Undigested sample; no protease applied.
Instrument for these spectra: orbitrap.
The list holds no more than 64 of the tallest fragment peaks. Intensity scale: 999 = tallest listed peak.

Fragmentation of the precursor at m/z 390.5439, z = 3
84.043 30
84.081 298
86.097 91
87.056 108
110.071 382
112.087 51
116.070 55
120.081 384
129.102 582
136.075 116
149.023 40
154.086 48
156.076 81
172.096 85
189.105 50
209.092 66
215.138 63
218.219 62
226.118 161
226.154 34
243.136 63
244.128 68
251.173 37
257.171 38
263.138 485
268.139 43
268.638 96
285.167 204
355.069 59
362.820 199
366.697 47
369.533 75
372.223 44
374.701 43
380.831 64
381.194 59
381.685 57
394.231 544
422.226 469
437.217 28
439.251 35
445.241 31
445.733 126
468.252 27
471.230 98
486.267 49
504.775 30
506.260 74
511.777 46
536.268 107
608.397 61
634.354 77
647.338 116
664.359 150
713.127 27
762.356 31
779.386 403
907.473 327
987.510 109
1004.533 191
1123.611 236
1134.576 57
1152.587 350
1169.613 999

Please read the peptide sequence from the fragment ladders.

Since the precursor at m/z 390.5439 has charge 3+, its neutral mass is 1168.610 Da.

Reading from the C-terminal end, the y series starts at water plus a proton (19.018):
y2 263.138: +244.120 = a gap, perhaps F + P, or L/I + M
y4 506.260: +243.122 = a gap, perhaps D + K, or R + S
y5 634.354: +128.094 = K
Last y -> MH+ (whole peptide): 535.26 = a gap, left open

The b ladder begins at 1.007 (a proton) and is read from the N-terminus:
b2 285.167: +284.160 = a gap, perhaps Q + R
b3 422.226: +137.059 = H
b4 536.268: +114.042 = N
b5 664.359: +128.091 = K
b6 779.386: +115.027 = D
b7 907.473: +128.087 = K
b8 1004.533: +97.060 = P
Difference between MH+ less water and the last b ion: 147.07 = F

Partial sequence: (284.160 Da)HNKDKPF.

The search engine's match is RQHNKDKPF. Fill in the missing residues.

284.160: RQ, 284.160 by calculation
Calculated mass 1168.610 Da; observed 1168.610 Da.

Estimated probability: 99%
Fragment annotation:
imm Q-NH3 84.043
imm K-NH3 84.081
imm N 87.056
imm H 110.071
imm R-NH3 112.087
imm F 120.081
int(KP) 226.154
int(KD) 244.128
a2 257.171
y2 263.138
b2-NH3 268.139
b4 2+ 268.638
b2 285.167
int(KDK) 372.223
y6 2+ 374.701
b6-H2O 2+ 381.194
b6-NH3 2+ 381.685
a3 394.231
b3 422.226
b7-H2O 2+ 445.241
b7-NH3 2+ 445.733
int(NKDK) 486.267
y4 506.260
b4 536.268
y5 634.354
b5-NH3 647.338
b5 664.359
b6-NH3 762.356
b6 779.386
b7 907.473
b8-NH3 987.510
b8 1004.533
precursor 1169.613